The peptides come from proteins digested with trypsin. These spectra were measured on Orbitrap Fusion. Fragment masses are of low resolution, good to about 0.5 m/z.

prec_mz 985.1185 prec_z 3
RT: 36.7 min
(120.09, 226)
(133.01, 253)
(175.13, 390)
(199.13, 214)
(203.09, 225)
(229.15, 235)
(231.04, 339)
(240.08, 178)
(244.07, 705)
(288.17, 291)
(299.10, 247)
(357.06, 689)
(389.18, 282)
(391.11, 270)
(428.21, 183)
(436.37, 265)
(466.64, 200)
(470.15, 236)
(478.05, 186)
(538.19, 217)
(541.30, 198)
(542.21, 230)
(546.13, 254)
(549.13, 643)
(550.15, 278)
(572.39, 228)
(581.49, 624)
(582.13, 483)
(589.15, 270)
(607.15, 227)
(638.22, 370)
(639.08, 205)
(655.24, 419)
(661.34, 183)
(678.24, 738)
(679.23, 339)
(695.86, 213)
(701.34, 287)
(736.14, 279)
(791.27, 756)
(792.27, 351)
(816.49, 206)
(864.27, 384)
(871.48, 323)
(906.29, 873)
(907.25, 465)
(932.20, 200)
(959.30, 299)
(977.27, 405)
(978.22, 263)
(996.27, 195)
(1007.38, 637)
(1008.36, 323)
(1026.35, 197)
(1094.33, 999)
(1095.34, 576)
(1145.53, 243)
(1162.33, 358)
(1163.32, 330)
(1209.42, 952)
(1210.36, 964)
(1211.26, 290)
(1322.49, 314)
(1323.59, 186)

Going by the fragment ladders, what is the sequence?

Converting the precursor at m/z 985.1185 (3+) to neutral mass gives 2952.334 Da.

Take water plus a proton (19.018) as the start and read the y series from the C-terminus:
y1 175.13: +156.11 = R
y2 288.17: +113.04 = L/I
y3 389.18: +101.01 = T
y4 549.13: +159.95 = C(+57.02)
y5 678.24: +129.11 = E
y6 791.27: +113.03 = L/I
y7 906.29: +115.02 = D
y8 1007.38: +101.09 = T
y9 1094.33: +86.95 = S
y10 1209.42: +115.09 = D
y11 1322.49: +113.07 = L/I
Last y ion to whole peptide (MH+): 1630.85 = a stretch that the mass alone does not identify

b ladder (N-terminus first), start = proton (1.007):
b2 231.04: +230.03 = a gap that fits D + D, or E + T, or M + V (order open)
b3 391.11: +160.07 = C(+57.02)
b4 478.05: +86.94 = S
b5 607.15: +129.10 = E
b6 736.14: +128.99 = E
b7 864.27: +128.13 = K/Q
b8 977.27: +113.00 = L/I
b10 1162.33: +185.06 = a gap that fits A + N, or G + K/Q (order open)

Joining the ladders at b 1162.33 and y 1322.49: 469.53 = a stretch that the mass alone does not identify

Reading, N- to C-terminus: {230.03}C(+57.02)SEE(K/Q)L{185.06}{469.53}LDSTDLEC(+57.02)TLR (unresolved stretches are given as masses). Any L could be I.

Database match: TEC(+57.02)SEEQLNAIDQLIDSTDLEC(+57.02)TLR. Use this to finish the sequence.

TE accounts for the 230.03 gap (calc. 230.090).
NA accounts for the 185.06 gap (calc. 185.080).
IDQL accounts for the 469.53 gap (calc. 469.254).
The whole peptide comes to 2952.333 Da, against 2952.334 measured.

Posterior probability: 99%
Ions assigned: 175.13 (y1); 231.04 (b2); 288.17 (y2); 389.18 (y3); 391.11 (b3); 478.05 (b4); 546.13 (b9++); 549.13 (y4); 550.15 (y4 13C); 589.15 (b5-H2O); 607.15 (b5); 678.24 (y5); 679.23 (y5 13C); 695.86 (b12++); 736.14 (b6); 791.27 (y6); 792.27 (y6 13C); 816.49 (b14++); 864.27 (b7); 906.29 (y7); 907.25 (y7 13C); 932.20 (y16++); 959.30 (b8-H2O); 977.27 (b8); 978.22 (b8 13C); 1007.38 (y8); 1008.36 (y8 13C); 1094.33 (y9); 1095.34 (y9 13C); 1162.33 (b10); 1163.32 (b10 13C); 1209.42 (y10); 1322.49 (y11); 1323.59 (y11 13C)